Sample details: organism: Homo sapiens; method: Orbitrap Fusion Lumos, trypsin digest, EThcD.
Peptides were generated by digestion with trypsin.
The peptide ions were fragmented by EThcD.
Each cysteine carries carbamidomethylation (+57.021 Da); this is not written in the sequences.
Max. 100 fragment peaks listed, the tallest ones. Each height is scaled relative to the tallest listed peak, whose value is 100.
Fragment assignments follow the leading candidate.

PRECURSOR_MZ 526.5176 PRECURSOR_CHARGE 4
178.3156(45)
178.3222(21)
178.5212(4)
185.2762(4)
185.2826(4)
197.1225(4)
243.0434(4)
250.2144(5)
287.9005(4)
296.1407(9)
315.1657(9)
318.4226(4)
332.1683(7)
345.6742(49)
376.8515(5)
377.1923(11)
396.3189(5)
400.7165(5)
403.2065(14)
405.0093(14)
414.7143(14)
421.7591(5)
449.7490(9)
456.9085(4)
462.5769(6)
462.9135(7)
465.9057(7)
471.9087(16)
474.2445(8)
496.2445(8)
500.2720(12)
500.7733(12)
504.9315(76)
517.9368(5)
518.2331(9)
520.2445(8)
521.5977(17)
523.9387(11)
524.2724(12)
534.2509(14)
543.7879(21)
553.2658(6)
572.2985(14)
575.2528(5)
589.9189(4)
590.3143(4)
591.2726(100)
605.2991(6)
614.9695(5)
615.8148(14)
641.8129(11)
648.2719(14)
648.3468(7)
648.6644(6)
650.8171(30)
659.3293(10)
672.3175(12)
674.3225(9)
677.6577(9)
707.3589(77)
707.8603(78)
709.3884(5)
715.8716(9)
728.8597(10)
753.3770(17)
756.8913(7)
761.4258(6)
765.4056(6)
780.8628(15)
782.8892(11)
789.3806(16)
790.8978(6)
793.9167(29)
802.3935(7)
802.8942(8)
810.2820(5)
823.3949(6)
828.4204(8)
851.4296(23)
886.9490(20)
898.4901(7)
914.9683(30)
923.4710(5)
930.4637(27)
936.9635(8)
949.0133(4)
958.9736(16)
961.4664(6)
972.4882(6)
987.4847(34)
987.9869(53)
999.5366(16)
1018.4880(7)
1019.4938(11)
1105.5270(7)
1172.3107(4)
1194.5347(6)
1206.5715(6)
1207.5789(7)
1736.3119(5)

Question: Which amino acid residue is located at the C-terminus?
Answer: The residue is lysine (K).

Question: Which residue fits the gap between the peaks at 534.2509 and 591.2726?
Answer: The interval measures 57.0217 and matches glycine (G), residue mass 57.0215.

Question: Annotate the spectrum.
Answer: 296.14 [y7++], 332.17 [z4+], 345.67 [y8++], 403.21 [z5+], 449.75 [c8++], 471.91 [b14+++], 500.27 [c9++], 500.77 [c9++ M+1], 504.93 [b15+++], 518.23 [z6+], 523.94 [b16+++], 524.27 [b16+++ M+1], 534.25 [y6+], 543.79 [c10++], 553.27 [z13++], 572.30 [c11++], 575.25 [z7+], 591.27 [y7+], 614.97 [b19+++], 615.81 [c12++], 641.81 [b13-H2O++], 648.35 [c6+], 650.82 [b13++], 659.33 [c13++], 672.32 [z15++], 674.32 [z8+], 707.36 [b14++], 707.86 [b14++ M+1], 715.87 [c14++], 728.86 [z16++], 756.89 [b15++], 761.43 [c7+], 765.41 [c15++], 793.92 [c16++], 802.39 [z17++], 802.89 [z17++ M+1], 851.43 [c17++], 886.95 [c18++], 898.49 [c8+], 914.97 [z19++], 930.46 [c19++], 958.97 [c20++], 961.47 [z11+], 987.48 [c21++], 987.99 [c21++ M+1], 999.54 [c9+], 1018.49 [z12+], 1019.49 [z12+H+], 1105.53 [z13+], 1206.57 [z14+], 1207.58 [z14+H+]

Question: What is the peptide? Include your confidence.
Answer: GSNKPFLHTSGSSIVGDASGGK (almost certain)

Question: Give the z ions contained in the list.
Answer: z4, z5, z6, z7, z8, z11, z12, z13, z14, z15, z16, z17 and z19.

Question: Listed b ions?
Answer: b13, b14, b15, b16 and b19.

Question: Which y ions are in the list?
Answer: y6, y7 and y8.

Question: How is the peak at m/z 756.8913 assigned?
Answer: For m/z 756.8913, the assignment is b15++: the first 15 residues (GSNKPFLHTSGSSIV), charge 2+.